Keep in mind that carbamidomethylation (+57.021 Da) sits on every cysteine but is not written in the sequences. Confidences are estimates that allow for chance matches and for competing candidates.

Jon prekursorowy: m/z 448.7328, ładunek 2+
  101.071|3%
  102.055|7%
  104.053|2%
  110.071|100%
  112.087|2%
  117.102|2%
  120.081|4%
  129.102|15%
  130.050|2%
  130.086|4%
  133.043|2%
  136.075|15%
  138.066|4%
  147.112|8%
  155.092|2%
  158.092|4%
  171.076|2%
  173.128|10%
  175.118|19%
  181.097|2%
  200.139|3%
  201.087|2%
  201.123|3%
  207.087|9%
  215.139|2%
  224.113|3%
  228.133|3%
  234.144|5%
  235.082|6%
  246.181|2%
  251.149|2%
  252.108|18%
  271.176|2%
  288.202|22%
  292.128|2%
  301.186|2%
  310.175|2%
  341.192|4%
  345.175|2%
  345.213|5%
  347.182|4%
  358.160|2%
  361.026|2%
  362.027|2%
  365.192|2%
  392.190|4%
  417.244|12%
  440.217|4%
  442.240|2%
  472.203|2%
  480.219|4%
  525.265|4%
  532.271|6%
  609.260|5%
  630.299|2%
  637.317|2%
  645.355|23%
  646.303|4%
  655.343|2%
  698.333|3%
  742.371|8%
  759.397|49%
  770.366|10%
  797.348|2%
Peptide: HNLDEIR
Posterior probability: 99%
Formula: C37H61N13O13
Theoretical neutral mass: 895.4512 Da
Mass error: -0.1 ppm
Explained intensity: 66%
Backbone bonds with an ion: 6 of 6
From protein: Calmodulin-like isoform X1 (LOC116309065, A0A6P8J5S5)
Precursor neutral mass: 895.451 Da
Residues the ladder does not order: none
Fragment annotation:
102.06: imm E
110.07: imm H
112.09: imm R-NH3
158.09: y1-NH3
175.12: y1
200.14: int(NL-CO)
224.11: a2
228.13: int(NL)
235.08: b2-NH3
252.11: b2
271.18: y2-NH3
288.20: y2
347.18: b3-H2O
358.16: int(LDE)
365.19: b3
417.24: y3
440.22: parent-NH3++
472.20: int(NLDE)
480.22: b4
532.27: y4
609.26: b5
645.36: y5
742.37: y6-NH3
759.40: y6

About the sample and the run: The sample was obtained from Actinia fragacea. Recorded for this sample: material: nematocysts; extract: SDT buffer protein extract, trypsin digest. Protease: trypsin. Measured on Q Exactive HF.